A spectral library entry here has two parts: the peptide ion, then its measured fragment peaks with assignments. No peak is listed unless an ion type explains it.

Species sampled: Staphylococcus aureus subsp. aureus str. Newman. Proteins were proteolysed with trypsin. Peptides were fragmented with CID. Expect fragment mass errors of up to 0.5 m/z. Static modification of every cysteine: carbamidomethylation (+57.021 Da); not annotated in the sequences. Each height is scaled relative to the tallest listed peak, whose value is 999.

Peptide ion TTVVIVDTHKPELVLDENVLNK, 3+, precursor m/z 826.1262
	401.20; 130 b4
	441.23; 164 b12^3+
	587.38; 202 y5
	691.93; 224 y12^2+
	692.86; 286 y18^3+
	716.49; 190 y6
	726.07; 209 y19^3+
	756.10; 308 y13^2+
	758.91; 471 y20^3+
	875.26; 352 y15^2+
	881.15; 265 b16^2+
	932.72; 490 y16^2+
	944.57; 427 y8
	982.34; 995 y17^2+
	1002.83; 138 b18^2+
	1038.90; 999 y18^2+
	1043.72; 219 y9
	1052.35; 296 b19^2+
	1088.38; 843 y19^2+
	1094.73; 277 b10
	1095.73; 119 b10 isotope
	1137.98; 412 y20^2+
	1166.03; 129 b21^2+
	1382.88; 302 y12
	1383.89; 210 y12 isotope
Confidence: 99%

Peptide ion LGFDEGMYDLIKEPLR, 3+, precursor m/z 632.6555
	385.31; 55 y3
	415.27; 21 b4-H2O
	433.22; 63 b4
	514.43; 51 y4
	544.35; 22 b5-H2O
	562.33; 34 b5
	573.76; 96 y9^2+
	576.13; 372 y14^3+
	601.29; 22 b6-H2O
	639.39; 28 y10^2+
	642.45; 45 y5
	668.12; 844 y11^2+
	723.65; 82 y12-H2O^2+
	732.62; 589 y12^2+
	790.11; 833 y13^2+
	863.73; 742 y14^2+
	892.22; 999 y15^2+
Confidence: 99%

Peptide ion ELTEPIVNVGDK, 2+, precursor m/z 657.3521
	319.16; 39 y3
	326.30; 72 b3-H2O
	421.34; 98 y8^2+
	455.18; 86 b4-H2O
	473.32; 60 b4
	532.29; 141 y5
	631.42; 133 y6
	648.55; 122 parent-H2O^2+
	841.55; 999 y8
	970.63; 95 y9
	1071.66; 132 y10
Confidence: 99%

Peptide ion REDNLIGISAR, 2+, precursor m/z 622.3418
	258.12; 370 a2
	286.09; 168 b2
	384.17; 76 b3-NH3
	401.14; 494 b3
	503.41; 81 y5
	600.30; 91 a5
	613.21; 313 parent-H2O^2+
	729.53; 85 y7
	741.47; 140 b6
	798.44; 110 b7
	843.51; 678 y8
	844.52; 213 y8 isotope
	911.51; 115 b8
	940.52; 97 y9-H2O
	958.45; 999 y9
	959.48; 410 y9 isotope
	1041.53; 69 a10
	1069.49; 127 b10
	1087.58; 100 y10
Confidence: 99%